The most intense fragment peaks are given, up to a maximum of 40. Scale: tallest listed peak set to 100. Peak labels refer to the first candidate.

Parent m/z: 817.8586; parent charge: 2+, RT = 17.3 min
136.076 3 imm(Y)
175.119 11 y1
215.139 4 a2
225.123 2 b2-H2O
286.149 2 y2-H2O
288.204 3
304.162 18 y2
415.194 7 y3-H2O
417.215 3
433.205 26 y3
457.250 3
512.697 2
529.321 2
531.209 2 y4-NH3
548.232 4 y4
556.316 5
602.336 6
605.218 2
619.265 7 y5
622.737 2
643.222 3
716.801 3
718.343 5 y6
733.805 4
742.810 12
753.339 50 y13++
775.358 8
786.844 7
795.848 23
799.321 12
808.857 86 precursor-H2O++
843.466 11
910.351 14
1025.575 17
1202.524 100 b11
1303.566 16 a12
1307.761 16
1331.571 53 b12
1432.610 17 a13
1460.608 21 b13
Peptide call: ELGYTTETVADEER + a sodium ion in place of a proton (+21.982 Da) (site open) [fairly confident]
Observed mass: 1633.703 Da

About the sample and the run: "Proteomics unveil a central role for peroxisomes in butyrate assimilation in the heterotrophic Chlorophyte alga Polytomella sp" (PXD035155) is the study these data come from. The sample comes from Polytomella sp. SAG 198.80. Conditions of this sample: strain: SAG 198.80; material: cells; medium: HAP medium with acetate (1 gC/L); time: exponential growth phase. Cleaved with trypsin. Spectrometer: Q Exactive HF.